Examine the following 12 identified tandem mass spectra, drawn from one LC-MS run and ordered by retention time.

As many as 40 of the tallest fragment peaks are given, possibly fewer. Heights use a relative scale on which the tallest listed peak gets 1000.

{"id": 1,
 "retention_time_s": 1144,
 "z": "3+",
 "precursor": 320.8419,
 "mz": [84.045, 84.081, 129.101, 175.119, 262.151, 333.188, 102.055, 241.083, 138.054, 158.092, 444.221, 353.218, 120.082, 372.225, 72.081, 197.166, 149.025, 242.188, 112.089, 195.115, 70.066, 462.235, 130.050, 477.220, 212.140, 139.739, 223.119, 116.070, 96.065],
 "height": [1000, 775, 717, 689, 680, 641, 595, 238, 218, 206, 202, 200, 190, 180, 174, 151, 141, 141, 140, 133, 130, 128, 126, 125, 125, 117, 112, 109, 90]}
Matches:
- KIQEEASR | 0.99
Precursor error: +0.3 ppm | From protein: Probable nitronate monooxygenase (fabK, A0A0H2ZNM6)
Annotated peaks: 84.045 is imm E-H2O, 84.081 is imm K-NH3, 102.055 is imm E, 112.089 is imm R-NH3, 158.092 is y1-NH3, 175.119 is y1, 242.188 is b2, 262.151 is y2, 333.188 is y3, 353.218 is b3-NH3, 444.221 is y4-H2O, 462.235 is y4

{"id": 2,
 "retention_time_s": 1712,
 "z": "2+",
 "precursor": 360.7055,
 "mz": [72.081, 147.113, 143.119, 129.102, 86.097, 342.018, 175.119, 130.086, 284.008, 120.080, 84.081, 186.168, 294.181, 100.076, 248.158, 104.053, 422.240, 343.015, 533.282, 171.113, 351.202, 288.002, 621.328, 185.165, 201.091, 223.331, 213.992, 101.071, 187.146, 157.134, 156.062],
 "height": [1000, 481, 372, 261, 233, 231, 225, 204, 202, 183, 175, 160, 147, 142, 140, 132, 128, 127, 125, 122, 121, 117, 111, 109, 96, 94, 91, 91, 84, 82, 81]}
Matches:
- VAQAGFK | 0.99
Precursor error: -0.2 ppm | From protein: Ribosomal silencing factor RsfS (rsfS, Q97P97)
Annotated peaks: 72.081 is imm V, 84.081 is imm K-NH3, 101.071 is imm Q, 120.080 is imm F, 129.102 is y1-H2O, 130.086 is y1-NH3, 143.119 is a2, 147.113 is y1, 171.113 is b2, 294.181 is y2, 351.202 is y3, 422.240 is y4

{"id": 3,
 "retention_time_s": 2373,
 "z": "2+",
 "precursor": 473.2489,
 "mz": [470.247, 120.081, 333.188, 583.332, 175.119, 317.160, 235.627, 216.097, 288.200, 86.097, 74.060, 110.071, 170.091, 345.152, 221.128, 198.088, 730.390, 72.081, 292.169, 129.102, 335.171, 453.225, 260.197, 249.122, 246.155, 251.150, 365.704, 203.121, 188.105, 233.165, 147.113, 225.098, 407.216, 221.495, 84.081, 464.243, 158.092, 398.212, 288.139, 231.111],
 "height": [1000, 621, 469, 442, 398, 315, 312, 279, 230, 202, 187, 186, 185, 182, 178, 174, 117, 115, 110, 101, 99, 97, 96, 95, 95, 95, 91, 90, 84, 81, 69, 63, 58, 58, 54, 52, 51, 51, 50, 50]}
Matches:
- GGTFLHSAR | 0.99
Precursor error: +0.5 ppm | From protein: ATP-dependent 6-phosphofructokinase (pfkA, Q04L24)
Annotated peaks: 74.060 is imm T, 86.097 is imm L/I, 110.071 is imm H, 120.081 is imm F, 158.092 is y1-NH3, 175.119 is y1, 188.105 is a3, 198.088 is b3-H2O, 216.097 is b3, 221.128 is internal TF-CO, 225.098 is internal HS, 231.111 is internal TF-H2O, 235.627 is y4²⁺, 246.155 is y2, 249.122 is internal TF, 251.150 is internal LH, 292.169 is y5²⁺, 333.188 is y3, 345.152 is b4-H2O, 365.704 is y6²⁺, 407.216 is y7-H2O²⁺, 453.225 is y4-NH3, 464.243 is p-H2O²⁺, 470.247 is y4, 583.332 is y5

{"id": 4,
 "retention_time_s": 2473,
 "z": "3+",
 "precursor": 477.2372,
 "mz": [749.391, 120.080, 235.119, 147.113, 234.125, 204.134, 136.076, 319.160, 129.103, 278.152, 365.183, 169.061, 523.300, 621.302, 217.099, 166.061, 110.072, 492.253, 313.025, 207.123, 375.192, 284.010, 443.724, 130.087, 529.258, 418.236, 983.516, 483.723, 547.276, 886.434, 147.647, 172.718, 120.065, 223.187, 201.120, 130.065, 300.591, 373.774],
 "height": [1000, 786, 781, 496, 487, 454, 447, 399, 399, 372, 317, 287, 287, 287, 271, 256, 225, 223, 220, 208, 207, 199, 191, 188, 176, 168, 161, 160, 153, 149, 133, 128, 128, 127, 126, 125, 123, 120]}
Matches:
- NFGQPHPEGYRK | 0.90
Precursor error: -0.1 ppm | From protein: Acetyl-coenzyme A carboxylase carboxyl transferase subunit alpha (accA, Q04M48)
Annotated peaks: 110.072 is imm H, 120.080 is imm F, 129.103 is y1-H2O, 130.087 is y1-NH3, 136.076 is imm Y, 147.113 is y1, 207.123 is internal PH-CO, 234.125 is a2, 235.119 is internal PH, 443.724 is y7²⁺, 492.253 is y8²⁺, 523.300 is y4, 547.276 is y9-H2O²⁺, 749.391 is y6, 983.516 is y8

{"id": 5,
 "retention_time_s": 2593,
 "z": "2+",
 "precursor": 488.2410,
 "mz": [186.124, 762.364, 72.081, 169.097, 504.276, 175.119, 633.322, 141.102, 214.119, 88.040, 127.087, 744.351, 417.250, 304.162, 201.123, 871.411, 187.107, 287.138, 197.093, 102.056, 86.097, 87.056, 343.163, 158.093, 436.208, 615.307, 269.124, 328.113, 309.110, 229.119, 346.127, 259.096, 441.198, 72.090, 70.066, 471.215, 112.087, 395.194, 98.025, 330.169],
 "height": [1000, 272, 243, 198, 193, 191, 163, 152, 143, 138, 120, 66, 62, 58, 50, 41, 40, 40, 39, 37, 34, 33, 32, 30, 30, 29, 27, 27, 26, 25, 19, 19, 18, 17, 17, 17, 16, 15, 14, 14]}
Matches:
- NVEESLER | 0.99
Precursor error: +0.6 ppm | From protein: Non-heme iron-containing ferritin (SPD_1402, A0A0H2ZMB7)
Annotated peaks: 72.081 is imm V, 86.097 is imm L/I, 87.056 is a1, 102.056 is imm E, 112.087 is imm R-NH3, 158.093 is y1-NH3, 175.119 is y1, 186.124 is a2, 197.093 is b2-NH3, 201.123 is internal SL, 214.119 is b2, 229.119 is internal VE, 287.138 is y2-NH3, 304.162 is y2, 328.113 is internal EES-H2O, 330.169 is internal ESL, 343.163 is b3, 346.127 is internal EES, 417.250 is y3, 504.276 is y4, 615.307 is y5-H2O, 633.322 is y5, 744.351 is y6-H2O, 762.364 is y6

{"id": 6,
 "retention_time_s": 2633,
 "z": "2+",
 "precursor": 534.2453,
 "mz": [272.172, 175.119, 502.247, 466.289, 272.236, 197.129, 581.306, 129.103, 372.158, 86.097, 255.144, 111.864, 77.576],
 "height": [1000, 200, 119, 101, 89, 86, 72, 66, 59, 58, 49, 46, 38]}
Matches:
- (pyro)-QLM(ox)DDYKR | 0.90
Precursor error: +0.7 ppm | From protein: UTP--glucose-1-phosphate uridylyltransferase (galU, A0A0H2ZMV4)
Annotated peaks: 86.097 is imm L/I, 175.119 is y1, 197.129 is a2, 372.158 is b3, 502.247 is p-CH4SO²⁺, 581.306 is y4

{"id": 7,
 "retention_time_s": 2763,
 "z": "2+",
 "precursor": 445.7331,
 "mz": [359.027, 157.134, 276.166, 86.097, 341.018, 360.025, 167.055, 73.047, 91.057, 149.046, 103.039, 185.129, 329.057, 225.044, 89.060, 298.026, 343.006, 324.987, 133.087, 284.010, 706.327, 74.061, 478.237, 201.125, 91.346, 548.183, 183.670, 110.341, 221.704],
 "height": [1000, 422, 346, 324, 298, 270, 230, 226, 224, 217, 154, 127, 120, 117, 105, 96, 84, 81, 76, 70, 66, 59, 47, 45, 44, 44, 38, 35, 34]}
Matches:
- ALDLSDTR | 0.85
Precursor error: +1.3 ppm | From protein: NADPH-dependent FMN reductase, putative (SPD_1375, A0A0H2ZRU6)
Annotated peaks: 74.061 is imm T, 86.097 is imm L/I, 157.134 is a2, 185.129 is b2, 276.166 is y2, 706.327 is y6

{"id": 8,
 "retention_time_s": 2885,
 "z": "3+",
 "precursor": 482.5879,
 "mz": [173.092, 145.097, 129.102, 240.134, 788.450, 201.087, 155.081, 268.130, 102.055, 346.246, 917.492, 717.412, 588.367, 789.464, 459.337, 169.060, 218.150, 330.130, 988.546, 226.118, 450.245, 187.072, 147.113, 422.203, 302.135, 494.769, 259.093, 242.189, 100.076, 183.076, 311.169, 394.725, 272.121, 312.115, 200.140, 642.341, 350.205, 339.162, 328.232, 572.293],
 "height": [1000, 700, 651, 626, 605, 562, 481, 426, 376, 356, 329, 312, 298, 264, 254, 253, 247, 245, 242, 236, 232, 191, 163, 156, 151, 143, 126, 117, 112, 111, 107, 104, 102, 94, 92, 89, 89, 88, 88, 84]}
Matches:
- EGVATAEAEEIKAK | 0.99
Precursor error: +0.6 ppm | From protein: Large ribosomal subunit protein bL12 (rplL, Q04JZ4)
Annotated peaks: 102.055 is a1, 129.102 is y1-H2O, 145.097 is internal AT-CO, 147.113 is y1, 155.081 is internal AT-H2O, 169.060 is b2-H2O, 173.092 is internal AT, 183.076 is internal AE-H2O, 187.072 is b2, 200.140 is y2-H2O, 201.087 is internal AE, 218.150 is y2, 242.189 is internal IK, 259.093 is internal EE, 268.130 is b3-H2O, 302.135 is internal TAE, 328.232 is y3-H2O, 330.130 is internal EAE, 339.162 is b4-H2O, 346.246 is y3, 350.205 is y6-H2O²⁺, 394.725 is y7²⁺, 450.245 is y8-H2O²⁺, 494.769 is y9²⁺, 572.293 is y11-NH3²⁺, 588.367 is y5, 717.412 is y6, 788.450 is y7, 917.492 is y8, 988.546 is y9

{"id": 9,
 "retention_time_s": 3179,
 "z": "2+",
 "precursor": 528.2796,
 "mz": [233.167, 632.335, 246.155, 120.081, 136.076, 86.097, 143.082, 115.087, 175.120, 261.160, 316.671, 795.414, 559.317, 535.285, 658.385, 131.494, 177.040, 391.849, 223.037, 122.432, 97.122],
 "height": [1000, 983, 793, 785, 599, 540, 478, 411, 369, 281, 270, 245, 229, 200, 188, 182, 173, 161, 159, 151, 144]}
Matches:
- FLYPSTTAR | 0.99
Precursor error: -0.1 ppm | From protein: DHH subfamily 1 protein (SPD_1153, A0A0H2ZNP2)
Annotated peaks: 86.097 is imm L/I, 120.081 is imm F, 136.076 is imm Y, 175.120 is y1, 233.167 is a2, 246.155 is y2, 261.160 is b2, 316.671 is y6²⁺, 535.285 is y5, 632.335 is y6, 795.414 is y7

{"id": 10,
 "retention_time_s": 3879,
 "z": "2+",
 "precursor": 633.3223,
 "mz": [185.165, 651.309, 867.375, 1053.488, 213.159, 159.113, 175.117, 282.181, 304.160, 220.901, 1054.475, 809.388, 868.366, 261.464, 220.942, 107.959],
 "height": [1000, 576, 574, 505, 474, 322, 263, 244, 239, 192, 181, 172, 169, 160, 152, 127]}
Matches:
- VLSVTDFAEER | 0.99
Precursor error: +0.1 ppm | From protein: Ribosome maturation factor RimM (rimM, Q04LC6)
Annotated peaks: 175.117 is y1, 185.165 is a2, 213.159 is b2, 282.181 is b3-H2O, 304.160 is y2, 651.309 is y5, 867.375 is y7, 1053.488 is y9

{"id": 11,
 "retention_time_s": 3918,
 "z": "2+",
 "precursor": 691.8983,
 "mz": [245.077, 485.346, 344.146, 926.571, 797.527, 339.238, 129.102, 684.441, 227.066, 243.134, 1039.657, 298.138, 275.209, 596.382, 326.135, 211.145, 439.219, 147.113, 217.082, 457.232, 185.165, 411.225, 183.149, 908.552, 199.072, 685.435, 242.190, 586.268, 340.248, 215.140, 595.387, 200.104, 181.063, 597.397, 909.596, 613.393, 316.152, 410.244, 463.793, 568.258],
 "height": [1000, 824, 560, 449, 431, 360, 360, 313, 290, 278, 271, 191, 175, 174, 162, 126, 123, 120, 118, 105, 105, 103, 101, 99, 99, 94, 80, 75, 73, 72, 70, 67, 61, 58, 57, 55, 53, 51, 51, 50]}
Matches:
- EDVLELAQPLKK | 0.99
Precursor error: +0.3 ppm | From protein: Glucose-1-phosphate thymidylyltransferase (cps2L, Q9ZIH6)
Annotated peaks: 129.102 is y1-H2O, 147.113 is y1, 183.149 is internal PL-CO, 200.104 is internal AQ, 211.145 is internal PL, 215.140 is internal LE-CO, 217.082 is a2, 227.066 is b2-H2O, 243.134 is internal LE, 245.077 is b2, 275.209 is y2, 316.152 is a3, 326.135 is b3-H2O, 339.238 is internal PLK, 344.146 is b3, 410.244 is internal LAQP, 439.219 is b4-H2O, 457.232 is b4, 463.793 is y8²⁺, 485.346 is y4, 568.258 is b5-H2O, 586.268 is b5, 596.382 is y5-NH3, 684.441 is y6, 797.527 is y7, 908.552 is y8-H2O, 926.571 is y8, 1039.657 is y9

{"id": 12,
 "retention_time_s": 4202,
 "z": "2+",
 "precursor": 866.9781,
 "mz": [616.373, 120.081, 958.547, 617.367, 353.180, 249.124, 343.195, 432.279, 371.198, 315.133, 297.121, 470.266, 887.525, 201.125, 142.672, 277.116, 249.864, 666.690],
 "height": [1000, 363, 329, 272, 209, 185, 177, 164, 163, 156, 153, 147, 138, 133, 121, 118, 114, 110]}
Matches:
- VTFEGQLATAVPSSVVK | 0.90
Precursor error: +0.5 ppm | From protein: 2,3,4,5-tetrahydropyridine-2,6-dicarboxylate N-acetyltransferase (dapH, Q04I77)
Annotated peaks: 120.081 is imm F, 201.125 is b2, 249.124 is internal TF, 297.121 is internal EGQ-H2O, 315.133 is internal EGQ, 371.198 is internal VPSS, 432.279 is y4, 470.266 is internal PSSVV, 616.373 is y6, 887.525 is y9, 958.547 is y10

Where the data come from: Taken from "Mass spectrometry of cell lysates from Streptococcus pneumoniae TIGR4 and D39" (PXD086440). Species listed for the study: Streptococcus pneumoniae TIGR4 and Streptococcus pneumoniae D39. Filtered lysates separated on Superdex 75 SEC; fractions 4-5 concentrated (10 kDa cutoff), run on 12% SDS-PAGE, Coomassie-stained bands excised and trypsin-digested; LC-MS/MS on Q Exactive HF. Sample conditions: strain: D39; genotype: wild type; material: cell lysate; extract: size-exclusion fractions 4-5, >10 kDa, SDS-PAGE band. Protease used: trypsin. Fragmentation: HCD; instrument: Q Exactive HF.